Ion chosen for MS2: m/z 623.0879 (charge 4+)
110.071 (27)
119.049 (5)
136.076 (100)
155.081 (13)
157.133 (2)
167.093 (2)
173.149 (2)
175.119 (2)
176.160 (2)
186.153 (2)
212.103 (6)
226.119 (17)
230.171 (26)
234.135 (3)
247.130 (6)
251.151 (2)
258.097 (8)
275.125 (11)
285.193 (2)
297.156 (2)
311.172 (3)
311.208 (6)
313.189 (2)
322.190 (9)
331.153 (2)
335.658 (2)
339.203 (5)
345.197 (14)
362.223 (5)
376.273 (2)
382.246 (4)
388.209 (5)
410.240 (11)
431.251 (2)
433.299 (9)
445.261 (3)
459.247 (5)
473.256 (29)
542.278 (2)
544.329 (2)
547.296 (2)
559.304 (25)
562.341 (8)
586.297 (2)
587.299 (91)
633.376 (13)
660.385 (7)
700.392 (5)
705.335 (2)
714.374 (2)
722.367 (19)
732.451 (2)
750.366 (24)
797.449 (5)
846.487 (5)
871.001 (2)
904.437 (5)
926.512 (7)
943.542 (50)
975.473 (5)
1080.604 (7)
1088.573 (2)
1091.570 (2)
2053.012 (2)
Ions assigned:
110.07,Imm-H
136.08,Imm-Y
155.08,int PG
212.10,int PN
226.12,int PGA
230.17,cleaved tag
247.13,int HH-CO
251.15,int IH
275.13,int HH
311.17,int PNV
313.19,int GAIA
322.19,int AIH
339.20,int PGAI
345.20,b1
376.27,y1
388.21,int IHH
410.24,int PGAIA
445.26,a2
459.25,int AIHH
473.26,b2
544.33,y2-H2O
559.30,a3
562.34,y2
587.30,b3
633.38,y3
722.37,a4
732.45,y4
750.37,b4
846.49,y5
904.44,b6
926.51,y6-NH3
943.54,y6
975.47,b7
1080.60,y7
1088.57,b8
Putative peptide: (tmt)-DQNYPGAIAIHHPNVAE(cam)K(tmt)
Conf.: 90%
PTMs: a TMT 6/10/11-plex tag on the N-terminus, carbamidomethylation on E17 and a TMT 6/10/11-plex tag on K18
Chemical formula: C105[13C]8H175N29[15N]2O32
Calculated mass: 2488.3229 Da
Precursor error: -0.1 ppm
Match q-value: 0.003
Source protein: Protease 1 (P15636)
Species: Achromobacter lyticus
Neutral mass: 2488.322 Da
Order not shown by the fragments: P5-G6, A9-H11

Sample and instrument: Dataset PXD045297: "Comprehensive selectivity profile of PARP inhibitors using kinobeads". Species sampled: Homo sapiens. Conditions of this sample: material: lysate mix of HEK293, K-562, HepG2 cells and placenta; method: kinobeads pull-down, TMT labelled. Peptides were generated by digestion with trypsin.